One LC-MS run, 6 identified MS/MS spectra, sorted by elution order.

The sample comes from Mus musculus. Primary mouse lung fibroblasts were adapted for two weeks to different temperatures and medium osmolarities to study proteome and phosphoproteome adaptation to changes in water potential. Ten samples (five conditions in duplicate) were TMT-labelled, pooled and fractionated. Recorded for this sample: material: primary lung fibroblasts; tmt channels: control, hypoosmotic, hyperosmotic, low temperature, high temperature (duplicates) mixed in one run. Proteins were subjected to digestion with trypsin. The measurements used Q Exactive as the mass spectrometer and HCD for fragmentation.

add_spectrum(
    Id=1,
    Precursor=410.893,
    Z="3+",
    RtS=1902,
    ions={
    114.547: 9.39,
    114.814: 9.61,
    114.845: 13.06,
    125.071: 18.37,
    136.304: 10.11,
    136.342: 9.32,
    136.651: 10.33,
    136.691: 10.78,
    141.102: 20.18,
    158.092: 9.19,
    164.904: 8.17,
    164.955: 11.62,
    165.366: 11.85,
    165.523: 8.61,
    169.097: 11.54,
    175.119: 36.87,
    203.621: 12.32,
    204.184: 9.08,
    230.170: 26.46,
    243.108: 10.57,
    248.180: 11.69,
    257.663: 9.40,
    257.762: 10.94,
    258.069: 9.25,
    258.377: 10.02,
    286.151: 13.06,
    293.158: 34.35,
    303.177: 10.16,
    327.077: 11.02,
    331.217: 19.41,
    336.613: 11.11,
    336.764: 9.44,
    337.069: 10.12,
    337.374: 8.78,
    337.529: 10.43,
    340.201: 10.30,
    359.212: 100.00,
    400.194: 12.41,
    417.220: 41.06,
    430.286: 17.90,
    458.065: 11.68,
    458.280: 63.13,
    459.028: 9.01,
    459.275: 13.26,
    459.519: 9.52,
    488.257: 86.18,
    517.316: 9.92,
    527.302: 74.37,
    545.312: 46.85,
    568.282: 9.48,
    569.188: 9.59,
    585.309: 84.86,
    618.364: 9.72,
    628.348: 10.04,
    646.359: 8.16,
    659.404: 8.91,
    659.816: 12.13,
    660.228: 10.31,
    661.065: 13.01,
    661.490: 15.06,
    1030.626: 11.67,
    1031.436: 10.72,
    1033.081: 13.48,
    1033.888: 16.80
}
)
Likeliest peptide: [TMT6plex]-EVSTPANQR (confidence 99%)
Fragment matches: {"internal PA-CO": 141.102, "y1-NH3": 158.092, "internal PA": 169.097, "y1": 175.119, "whole tag": 230.170, "internal NQ": 243.108, "y2-NH3": 286.151, "y5^2": 293.158, "y2": 303.177, "a1": 331.217, "b1": 359.212, "y3-NH3": 400.194, "y3": 417.220, "a2": 430.286, "b2": 458.280, "y4": 488.257, "a3": 517.316, "b3-H2O": 527.302, "b3": 545.312, "y5-NH3": 568.282, "y5": 585.309, "a4": 618.364, "b4-H2O": 628.348, "b4": 646.359}

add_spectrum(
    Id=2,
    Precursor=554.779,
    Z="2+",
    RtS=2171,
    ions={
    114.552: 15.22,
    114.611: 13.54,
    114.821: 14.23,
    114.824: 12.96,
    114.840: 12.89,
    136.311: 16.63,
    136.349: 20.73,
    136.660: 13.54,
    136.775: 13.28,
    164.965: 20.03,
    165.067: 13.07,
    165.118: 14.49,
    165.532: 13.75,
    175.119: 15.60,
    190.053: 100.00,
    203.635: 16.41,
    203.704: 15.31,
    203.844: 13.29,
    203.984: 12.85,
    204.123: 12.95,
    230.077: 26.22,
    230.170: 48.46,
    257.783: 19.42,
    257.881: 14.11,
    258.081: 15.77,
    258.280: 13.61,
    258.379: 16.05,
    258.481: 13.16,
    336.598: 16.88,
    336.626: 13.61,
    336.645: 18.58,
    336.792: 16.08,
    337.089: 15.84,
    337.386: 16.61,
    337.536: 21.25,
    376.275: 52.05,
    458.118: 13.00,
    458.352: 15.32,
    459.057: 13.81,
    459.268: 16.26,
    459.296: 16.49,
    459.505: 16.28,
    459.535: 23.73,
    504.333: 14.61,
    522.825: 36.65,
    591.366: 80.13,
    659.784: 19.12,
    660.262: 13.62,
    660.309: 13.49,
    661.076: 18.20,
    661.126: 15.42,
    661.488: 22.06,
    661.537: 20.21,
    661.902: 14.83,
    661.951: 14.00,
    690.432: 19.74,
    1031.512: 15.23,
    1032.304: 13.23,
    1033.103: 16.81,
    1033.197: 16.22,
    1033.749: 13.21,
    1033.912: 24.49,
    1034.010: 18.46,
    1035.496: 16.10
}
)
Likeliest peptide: [Acetyl]-M[Oxidation]NDVSQK[TMT6plex] (confidence 99%)
Fragment matches: {"b1": 190.053, "whole tag": 230.170, "y1": 376.275, "y2": 504.333, "y3": 591.366, "y4": 690.432}

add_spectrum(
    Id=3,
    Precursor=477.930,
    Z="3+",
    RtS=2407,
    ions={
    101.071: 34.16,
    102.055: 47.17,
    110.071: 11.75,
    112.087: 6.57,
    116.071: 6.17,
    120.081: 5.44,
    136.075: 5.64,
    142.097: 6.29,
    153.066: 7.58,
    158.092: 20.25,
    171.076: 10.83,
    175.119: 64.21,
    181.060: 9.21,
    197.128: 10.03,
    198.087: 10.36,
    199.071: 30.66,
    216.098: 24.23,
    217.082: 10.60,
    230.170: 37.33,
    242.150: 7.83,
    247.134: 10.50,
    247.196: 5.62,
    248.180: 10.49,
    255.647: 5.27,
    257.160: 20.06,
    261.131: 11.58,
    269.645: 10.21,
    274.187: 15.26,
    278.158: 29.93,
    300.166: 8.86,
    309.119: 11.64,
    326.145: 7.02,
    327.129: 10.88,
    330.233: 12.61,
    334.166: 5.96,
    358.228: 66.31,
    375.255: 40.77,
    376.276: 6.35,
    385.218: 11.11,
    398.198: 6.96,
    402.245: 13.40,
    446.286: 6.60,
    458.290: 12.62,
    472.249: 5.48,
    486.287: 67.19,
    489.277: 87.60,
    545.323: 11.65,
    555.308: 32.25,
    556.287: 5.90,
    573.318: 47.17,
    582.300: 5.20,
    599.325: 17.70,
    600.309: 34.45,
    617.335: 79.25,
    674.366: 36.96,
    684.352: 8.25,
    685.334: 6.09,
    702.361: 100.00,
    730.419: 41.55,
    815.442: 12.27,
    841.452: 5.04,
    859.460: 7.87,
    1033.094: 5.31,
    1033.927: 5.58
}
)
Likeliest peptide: [TMT6plex]-QQSELQSQVR (confidence 99%)
Fragment matches: {"imm(Q)": 101.071, "imm(E)": 102.055, "imm(R-NH3)": 112.087, "y1-NH3": 158.092, "y1": 175.119, "internal QS-H2O": 198.087, "internal SE-H2O": 199.071, "internal QS": 216.098, "internal SE": 217.082, "whole tag": 230.170, "internal LQ": 242.150, "y2-NH3": 257.160, "y2": 274.187, "y5-H2O^2": 300.166, "a1": 330.233, "b1": 358.228, "y3-NH3": 385.218, "y3": 402.245, "a2": 458.290, "p-NH3^3": 472.249, "b2": 486.287, "y4": 489.277, "a3": 545.323, "b3-H2O": 555.308, "b3-NH3": 556.287, "b3": 573.318, "y5-H2O": 599.325, "y5-NH3": 600.309, "y5": 617.335, "a4": 674.366, "b4-H2O": 684.352, "b4-NH3": 685.334, "b4": 702.361, "y6": 730.419, "b5": 815.442, "y7-H2O": 841.452, "y7": 859.460}

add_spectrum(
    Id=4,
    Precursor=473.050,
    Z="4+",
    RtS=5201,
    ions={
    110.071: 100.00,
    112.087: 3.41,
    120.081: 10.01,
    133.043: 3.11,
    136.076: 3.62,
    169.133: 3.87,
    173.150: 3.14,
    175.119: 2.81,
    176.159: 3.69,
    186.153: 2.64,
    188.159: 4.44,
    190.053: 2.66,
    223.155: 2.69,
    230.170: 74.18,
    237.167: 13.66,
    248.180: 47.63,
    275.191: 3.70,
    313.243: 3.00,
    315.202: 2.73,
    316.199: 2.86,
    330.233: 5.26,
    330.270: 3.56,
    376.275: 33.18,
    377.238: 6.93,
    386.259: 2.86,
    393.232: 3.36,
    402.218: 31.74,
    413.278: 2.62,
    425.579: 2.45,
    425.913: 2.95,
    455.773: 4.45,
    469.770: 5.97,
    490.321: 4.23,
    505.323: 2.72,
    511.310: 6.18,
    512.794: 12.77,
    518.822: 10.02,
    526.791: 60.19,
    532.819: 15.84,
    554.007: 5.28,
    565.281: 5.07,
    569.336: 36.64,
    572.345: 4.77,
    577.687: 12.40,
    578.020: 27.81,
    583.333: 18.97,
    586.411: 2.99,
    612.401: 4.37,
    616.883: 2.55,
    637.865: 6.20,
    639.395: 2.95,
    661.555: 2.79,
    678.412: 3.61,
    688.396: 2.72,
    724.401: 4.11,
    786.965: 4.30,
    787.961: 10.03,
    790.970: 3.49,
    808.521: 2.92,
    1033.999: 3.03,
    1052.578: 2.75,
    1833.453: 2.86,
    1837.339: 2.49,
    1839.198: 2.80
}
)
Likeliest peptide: [TMT6plex]-FLC[Carbamidomethyl]GK[TMT6plex]PVRPK[TMT6plex] (confidence 90%)
Fragment matches: {"imm(R-NH3)": 112.087, "imm(F)": 120.081, "imm(C(cam))": 133.043, "whole tag": 230.170, "y2^2": 237.167, "y1": 376.275, "b1": 377.238, "y5^2": 413.278, "b2": 490.321, "b5^2": 532.819, "b6-H2O^2": 572.345, "y3-NH3": 612.401, "y5-NH3": 808.521}

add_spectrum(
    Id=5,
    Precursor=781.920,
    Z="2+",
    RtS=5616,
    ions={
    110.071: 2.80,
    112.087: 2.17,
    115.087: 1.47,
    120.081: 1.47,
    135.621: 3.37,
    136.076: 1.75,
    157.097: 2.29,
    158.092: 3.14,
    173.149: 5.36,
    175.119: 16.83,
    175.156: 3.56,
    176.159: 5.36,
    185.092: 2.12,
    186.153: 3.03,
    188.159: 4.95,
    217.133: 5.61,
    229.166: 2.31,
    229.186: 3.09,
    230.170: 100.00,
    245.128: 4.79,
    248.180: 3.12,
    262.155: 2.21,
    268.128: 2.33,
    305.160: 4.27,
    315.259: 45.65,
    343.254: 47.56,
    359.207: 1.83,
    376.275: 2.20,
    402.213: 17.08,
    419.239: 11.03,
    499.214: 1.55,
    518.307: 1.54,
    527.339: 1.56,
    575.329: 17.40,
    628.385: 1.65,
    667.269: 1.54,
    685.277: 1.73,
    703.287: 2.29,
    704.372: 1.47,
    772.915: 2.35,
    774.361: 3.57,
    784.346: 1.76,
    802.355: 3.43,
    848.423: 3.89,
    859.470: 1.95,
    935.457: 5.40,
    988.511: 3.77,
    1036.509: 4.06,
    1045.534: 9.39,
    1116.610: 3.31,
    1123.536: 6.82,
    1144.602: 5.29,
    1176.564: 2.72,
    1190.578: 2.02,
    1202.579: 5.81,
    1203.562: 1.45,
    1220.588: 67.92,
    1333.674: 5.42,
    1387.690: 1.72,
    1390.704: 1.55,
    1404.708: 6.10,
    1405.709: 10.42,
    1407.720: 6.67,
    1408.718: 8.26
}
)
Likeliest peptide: [TMT6plex]-LPSTSGSEGVPFR (confidence 99%)
Fragment matches: {"imm(R-NH3)": 112.087, "imm(F)": 120.081, "internal GV": 157.097, "y1-NH3": 158.092, "y1": 175.119, "internal PS": 185.092, "internal PF-CO": 217.133, "whole tag": 230.170, "internal PF": 245.128, "y2-NH3": 305.160, "a1": 315.259, "b1": 343.254, "y3-NH3": 402.213, "y3": 419.239, "y4": 518.307, "b3": 527.339, "y5": 575.329, "b4": 628.385, "y6": 704.372, "p-H2O^2": 772.915, "y8": 848.423, "b7": 859.470, "y9": 935.457, "b8": 988.511, "y10": 1036.509, "b9": 1045.534, "a10": 1116.610, "y11": 1123.536, "b10": 1144.602, "y12-H2O": 1202.579, "y12-NH3": 1203.562, "y12": 1220.588}

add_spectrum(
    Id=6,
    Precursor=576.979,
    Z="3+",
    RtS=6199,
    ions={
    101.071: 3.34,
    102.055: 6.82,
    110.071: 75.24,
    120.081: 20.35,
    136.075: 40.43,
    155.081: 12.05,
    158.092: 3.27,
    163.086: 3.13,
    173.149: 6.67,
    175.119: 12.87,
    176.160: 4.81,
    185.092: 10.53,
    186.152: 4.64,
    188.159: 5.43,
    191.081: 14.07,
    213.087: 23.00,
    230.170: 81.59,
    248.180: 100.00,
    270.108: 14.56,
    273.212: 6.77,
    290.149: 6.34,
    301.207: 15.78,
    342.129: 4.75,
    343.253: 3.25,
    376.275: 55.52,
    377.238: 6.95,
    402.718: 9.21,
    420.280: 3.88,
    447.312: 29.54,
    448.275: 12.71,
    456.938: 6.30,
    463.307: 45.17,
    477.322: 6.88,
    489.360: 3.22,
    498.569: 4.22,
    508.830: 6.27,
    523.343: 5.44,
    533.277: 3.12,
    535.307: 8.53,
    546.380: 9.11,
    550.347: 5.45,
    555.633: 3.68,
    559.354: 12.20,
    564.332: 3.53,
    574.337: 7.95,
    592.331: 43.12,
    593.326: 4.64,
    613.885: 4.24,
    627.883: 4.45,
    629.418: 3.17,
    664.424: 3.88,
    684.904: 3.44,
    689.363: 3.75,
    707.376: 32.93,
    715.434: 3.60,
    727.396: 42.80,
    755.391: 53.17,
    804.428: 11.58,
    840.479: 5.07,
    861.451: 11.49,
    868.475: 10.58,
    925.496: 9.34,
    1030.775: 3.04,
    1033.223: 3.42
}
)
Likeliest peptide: [TMT6plex]-AFSGYLGPDESK[TMT6plex] (confidence 99%)
Fragment matches: {"imm(E)": 102.055, "imm(F)": 120.081, "imm(Y)": 136.075, "internal GP": 155.081, "internal PD-CO": 185.092, "internal PD": 213.087, "whole tag": 230.170, "internal GPD": 270.108, "a1": 273.212, "b1": 301.207, "internal PDE": 342.129, "y1": 376.275, "y5^2": 402.718, "a2": 420.280, "b2": 448.275, "y2": 463.307, "b3": 535.307, "a4": 564.332, "y3-H2O": 574.337, "b4": 592.331, "y4-H2O": 689.363, "y4": 707.376, "a5": 727.396, "b5": 755.391, "y5": 804.428, "a6": 840.479, "y6": 861.451, "b6": 868.475, "b7": 925.496}